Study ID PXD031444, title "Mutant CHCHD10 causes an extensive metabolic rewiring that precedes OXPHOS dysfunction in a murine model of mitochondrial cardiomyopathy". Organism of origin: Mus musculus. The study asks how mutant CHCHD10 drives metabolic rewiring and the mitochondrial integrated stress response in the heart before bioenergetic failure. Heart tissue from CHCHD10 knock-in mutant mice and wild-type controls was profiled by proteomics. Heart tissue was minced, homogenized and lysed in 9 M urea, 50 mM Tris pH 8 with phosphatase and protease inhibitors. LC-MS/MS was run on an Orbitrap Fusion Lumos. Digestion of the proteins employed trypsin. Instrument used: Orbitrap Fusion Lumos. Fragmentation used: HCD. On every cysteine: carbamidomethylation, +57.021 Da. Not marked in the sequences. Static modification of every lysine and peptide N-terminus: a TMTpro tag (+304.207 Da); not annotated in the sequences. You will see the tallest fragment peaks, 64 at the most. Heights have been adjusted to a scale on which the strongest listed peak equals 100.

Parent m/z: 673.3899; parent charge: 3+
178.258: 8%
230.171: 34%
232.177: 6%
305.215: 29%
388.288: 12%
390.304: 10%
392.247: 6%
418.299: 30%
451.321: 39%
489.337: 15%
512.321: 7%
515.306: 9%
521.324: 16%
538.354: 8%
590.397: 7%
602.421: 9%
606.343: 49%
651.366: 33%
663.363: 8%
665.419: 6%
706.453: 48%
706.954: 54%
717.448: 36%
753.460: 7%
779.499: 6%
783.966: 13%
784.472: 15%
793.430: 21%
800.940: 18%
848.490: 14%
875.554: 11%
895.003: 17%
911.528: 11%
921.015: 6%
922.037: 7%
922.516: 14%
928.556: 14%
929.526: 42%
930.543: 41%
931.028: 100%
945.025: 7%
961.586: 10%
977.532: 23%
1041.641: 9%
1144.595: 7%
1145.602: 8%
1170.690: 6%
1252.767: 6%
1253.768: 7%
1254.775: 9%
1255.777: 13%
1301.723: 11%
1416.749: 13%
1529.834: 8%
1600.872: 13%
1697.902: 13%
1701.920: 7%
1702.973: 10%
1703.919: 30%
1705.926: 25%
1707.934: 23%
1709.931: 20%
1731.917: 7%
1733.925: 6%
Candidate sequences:
1) LALDMEISAYRK - 99%
Modified residues: only the fixed ones | Theoretical neutral mass: 2017.1527 Da | Share of listed intensity explained: 34% | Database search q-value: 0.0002
Annotated peaks: 305.215 (intact tag), 390.304 (a1+), 418.299 (b1+), 451.321 (y1+), 489.337 (b2+), 512.321 (y6-H2O++), 521.324 (y6++), 590.397 (y2-NH3+), 602.421 (b3+), 651.366 (y8++), 717.448 (b4+), 753.460 (y3-NH3+), 800.940 (y11++), 848.490 (b5+), 911.528 (y5-NH3+), 928.556 (y5+), 977.532 (b6+), 1041.641 (y6+), 1170.690 (y7+), 1301.723 (y8+), 1416.749 (y9+), 1529.834 (y10+), 1600.872 (y11+)
Probable co-eluting peptide: SVDGPIRLPIVDK/3 at m/z 673.08, with 606.343 (b3+), 663.363 (b4+), 665.419 (y3+), 875.554 (y5+)